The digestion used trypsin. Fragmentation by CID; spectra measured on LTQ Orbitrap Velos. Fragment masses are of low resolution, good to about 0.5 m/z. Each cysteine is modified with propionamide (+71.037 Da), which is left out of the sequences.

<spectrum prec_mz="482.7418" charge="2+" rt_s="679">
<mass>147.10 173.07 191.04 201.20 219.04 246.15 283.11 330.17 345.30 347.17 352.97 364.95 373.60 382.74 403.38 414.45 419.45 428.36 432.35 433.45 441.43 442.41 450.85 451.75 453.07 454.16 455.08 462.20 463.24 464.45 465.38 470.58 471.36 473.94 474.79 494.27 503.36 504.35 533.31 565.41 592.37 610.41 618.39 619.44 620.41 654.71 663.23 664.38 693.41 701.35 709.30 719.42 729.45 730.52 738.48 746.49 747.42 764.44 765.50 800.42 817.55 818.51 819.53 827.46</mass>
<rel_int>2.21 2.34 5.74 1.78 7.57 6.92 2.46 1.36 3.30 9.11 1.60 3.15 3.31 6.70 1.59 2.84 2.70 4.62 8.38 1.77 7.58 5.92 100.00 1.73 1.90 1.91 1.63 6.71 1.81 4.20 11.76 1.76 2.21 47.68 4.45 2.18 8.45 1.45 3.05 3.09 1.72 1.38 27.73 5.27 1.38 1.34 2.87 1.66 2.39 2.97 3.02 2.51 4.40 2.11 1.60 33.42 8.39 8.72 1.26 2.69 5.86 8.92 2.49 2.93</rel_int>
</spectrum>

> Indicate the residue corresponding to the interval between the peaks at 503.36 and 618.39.
Subtraction gives 115.03, which matches the residue mass of aspartate (D) (115.03).

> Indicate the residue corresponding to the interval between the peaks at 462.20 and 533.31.
The match is alanine (A): gap 71.11, residue mass 71.04.

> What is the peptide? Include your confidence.
M(+15.99)AQDASVVK
Probability correct: 0.99

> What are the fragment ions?
147.10 [y1], 191.04 [a2], 219.04 [b2], 246.15 [y2], 345.30 [y3], 347.17 [b3], 432.35 [y4], 433.45 [y4+i], 462.20 [b4], 463.24 [b4+i], 473.94 [precursor-H2O^2], 503.36 [y5], 504.35 [y5+i], 533.31 [b5], 618.39 [y6], 619.44 [y6+i], 701.35 [b7-H2O], 719.42 [b7], 729.45 [y7-NH3], 730.52 [y7-NH3+i], 746.49 [y7], 747.42 [y7+i], 817.55 [y8], 818.51 [b8], 819.53 [b8+i]

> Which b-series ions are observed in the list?
b2, b3, b4, b5, b7 and b8.